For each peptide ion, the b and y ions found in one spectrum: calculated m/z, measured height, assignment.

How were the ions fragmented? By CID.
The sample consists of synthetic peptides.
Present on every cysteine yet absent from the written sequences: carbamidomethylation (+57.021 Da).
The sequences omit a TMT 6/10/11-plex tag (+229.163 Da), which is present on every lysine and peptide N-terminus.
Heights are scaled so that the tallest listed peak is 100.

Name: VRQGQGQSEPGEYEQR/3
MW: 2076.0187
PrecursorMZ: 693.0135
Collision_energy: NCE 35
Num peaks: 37
243.174 1 b2(2+)
303.178 31 y2
307.203 2 b3(2+)
329.239 4 b1
335.714 2 b4(2+)
391.177 2 y6(2+)
399.743 4 b5(2+)
428.254 6 b6(2+)
432.220 2 y3
439.704 14 y7(2+)
485.340 3 b2
492.283 21 b7(2+)
535.799 15 b8(2+)
595.283 28 y4
600.320 70 b9(2+)
613.398 1 b3
648.847 4 b10(2+)
670.420 2 b4
677.357 10 b11(2+)
704.310 2 y12(2+)
724.326 4 y5
732.821 7 y13(2+)
741.879 67 b12(2+)
781.348 21 y6
798.478 4 b5
823.410 24 b13(2+)
855.500 3 b6
874.901 8 y15(2+)
878.400 100 y7
887.932 99 b14(2+)
951.961 20 b15(2+)
983.558 5 b7
1007.443 5 y8
1070.590 3 b8
1094.475 9 y9
1199.633 16 b9
1279.555 2 y11

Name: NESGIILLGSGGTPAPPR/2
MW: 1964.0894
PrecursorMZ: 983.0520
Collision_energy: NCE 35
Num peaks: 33
344.213 14 b1
369.224 13 y3
440.262 1 y4
473.256 32 b2
537.314 18 y5
560.288 20 b3
561.817 3 y12(2+)
617.309 51 b4
618.359 9 y13(2+)
638.362 3 y6
695.383 6 y7
703.412 8 y15(2+)
730.393 85 b5
752.405 18 y8
839.437 19 y9
843.477 84 b6
896.458 100 y10
956.561 66 b7
1009.543 58 y11
1069.646 49 b8
1122.627 79 y12
1126.667 13 b9
1213.699 8 b10
1235.711 64 y13
1270.720 3 b11
1327.742 6 b12
1348.795 10 y14
1405.816 25 y15
1428.790 15 b13
1492.848 38 y16
1596.879 17 b15
1621.891 11 y17
1790.985 4 b17

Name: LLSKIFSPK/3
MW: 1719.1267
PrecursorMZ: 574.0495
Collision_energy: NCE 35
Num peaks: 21
237.168 2 y2(2+)
343.254 100 b1
376.276 18 y1
450.818 62 b4(2+)
456.338 15 b2
473.328 57 y2
507.360 85 b5(2+)
543.370 15 b3
560.361 48 y3
580.894 37 b6(2+)
589.389 11 y6(2+)
624.410 63 b7(2+)
632.905 47 y7(2+)
672.936 3 b8(2+)
689.447 62 y8(2+)
707.429 40 y4
820.513 14 y5
900.628 2 b4
1013.712 2 b5
1160.781 3 b6
1247.813 6 b7

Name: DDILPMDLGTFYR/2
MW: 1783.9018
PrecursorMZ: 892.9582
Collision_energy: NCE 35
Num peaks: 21
345.197 11 b1
460.224 59 b2
485.251 3 y3
573.308 36 b3
586.298 2 y4
643.320 5 y5
686.392 51 b4
756.404 100 y6
783.445 2 b5
871.431 13 y7
914.485 3 b6
1002.471 1 y8
1029.512 64 b7
1099.524 40 y9
1142.596 3 b8
1199.618 2 b9
1212.608 14 y10
1300.666 1 b10
1325.692 19 y11
1440.719 5 y12
1610.797 2 b12

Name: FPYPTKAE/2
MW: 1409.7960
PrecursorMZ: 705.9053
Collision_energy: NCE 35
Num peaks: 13
377.239 42 b1
387.732 3 y5(2+)
474.291 2 b2
517.790 2 y7(2+)
576.355 3 y3
596.860 14 b6(2+)
632.379 19 b7(2+)
637.355 13 b3
677.403 2 y4
774.456 31 y5
835.455 1 b5
937.519 4 y6
1034.572 100 y7